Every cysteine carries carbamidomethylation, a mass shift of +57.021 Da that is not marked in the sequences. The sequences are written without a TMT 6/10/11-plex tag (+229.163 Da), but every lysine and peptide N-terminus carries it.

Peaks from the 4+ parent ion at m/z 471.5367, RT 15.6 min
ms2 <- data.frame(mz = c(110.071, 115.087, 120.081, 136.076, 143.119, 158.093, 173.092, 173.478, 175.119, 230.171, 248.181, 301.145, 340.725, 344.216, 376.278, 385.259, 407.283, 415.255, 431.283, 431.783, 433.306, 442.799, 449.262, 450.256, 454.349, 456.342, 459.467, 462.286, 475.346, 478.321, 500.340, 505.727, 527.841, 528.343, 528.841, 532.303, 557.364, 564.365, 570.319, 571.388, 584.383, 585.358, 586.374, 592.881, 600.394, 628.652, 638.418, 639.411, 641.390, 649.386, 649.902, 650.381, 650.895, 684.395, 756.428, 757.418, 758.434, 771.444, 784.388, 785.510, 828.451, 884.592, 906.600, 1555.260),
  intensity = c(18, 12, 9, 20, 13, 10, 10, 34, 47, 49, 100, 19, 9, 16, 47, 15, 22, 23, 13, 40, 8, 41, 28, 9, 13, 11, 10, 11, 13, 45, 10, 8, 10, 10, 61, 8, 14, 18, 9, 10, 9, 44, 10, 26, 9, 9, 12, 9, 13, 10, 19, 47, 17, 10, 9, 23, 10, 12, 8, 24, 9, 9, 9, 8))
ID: NAGLNGATAAAKPLR [secure, 99%]
Modifications: only the fixed ones | Calculated monoisotopic mass: 1882.1154 Da | Matched intensity: 48% | Backbone bonds with an ion: 12 of 14 | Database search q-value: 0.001 | Precursor neutral mass: 1882.118 Da | Order not shown by the fragments: G3-L4, P13-L14
Peak identities:
158.093	y1-17
175.119	y1
230.171	whole tag
248.181	y4(3+)
344.216	b1
385.259	y3
407.283	y5(2+)
415.255	b2
442.799	y6(2+)
478.321	y7(2+)
500.340	int AAK
528.841	y8(2+)
557.364	a4
564.365	y9(2+)
585.358	b4
592.881	y10(2+)
641.390	y11-17(2+)
649.902	y11(2+)
756.428	b6
884.592	y6

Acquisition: Species of origin: Chlamydomonas reinhardtii. Recorded for this sample: material: extracellular vesicles from culture medium. Proteins were subjected to digestion with trypsin. The peptide ions were fragmented by HCD; the mass spectrometer was Orbitrap Fusion.